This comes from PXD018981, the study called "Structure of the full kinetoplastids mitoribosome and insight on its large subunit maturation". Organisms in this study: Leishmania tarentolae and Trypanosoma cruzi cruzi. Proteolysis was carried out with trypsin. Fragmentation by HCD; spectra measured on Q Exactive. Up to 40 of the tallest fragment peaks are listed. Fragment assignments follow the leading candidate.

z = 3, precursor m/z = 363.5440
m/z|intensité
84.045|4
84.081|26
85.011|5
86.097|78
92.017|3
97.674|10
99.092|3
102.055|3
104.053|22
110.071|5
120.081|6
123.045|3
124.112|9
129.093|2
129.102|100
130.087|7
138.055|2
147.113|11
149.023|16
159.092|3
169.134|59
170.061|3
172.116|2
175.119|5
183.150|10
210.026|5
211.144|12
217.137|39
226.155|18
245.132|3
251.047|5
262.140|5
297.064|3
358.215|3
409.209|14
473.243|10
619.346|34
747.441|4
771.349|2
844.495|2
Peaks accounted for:
y1: 147.11
y2: 262.14
y3: 409.21
y5: 619.35
y6: 747.44
y7: 844.50
b2: 245.13
y1-H2O: 129.10
y1-NH3: 130.09
a2: 217.14
internal PI-CO: 183.15
internal PI: 211.14
internal PK: 226.16
internal PIF: 358.22
internal PIFD: 473.24
immonium K-NH3: 84.08
immonium L/I: 86.10
immonium M: 104.05
immonium F: 120.08
Proposed peptide: IMPKPIFDK
ID confidence: confident, 99%
Modifications: none
Theoretical neutral mass: 1087.6100 Da
Precursor error: +0.2 ppm
Explained intensity: 72%
Bond coverage: 6 of 8
Measured neutral mass: 1087.610 Da
Residues the ladder does not order: I1-M2, P5-I6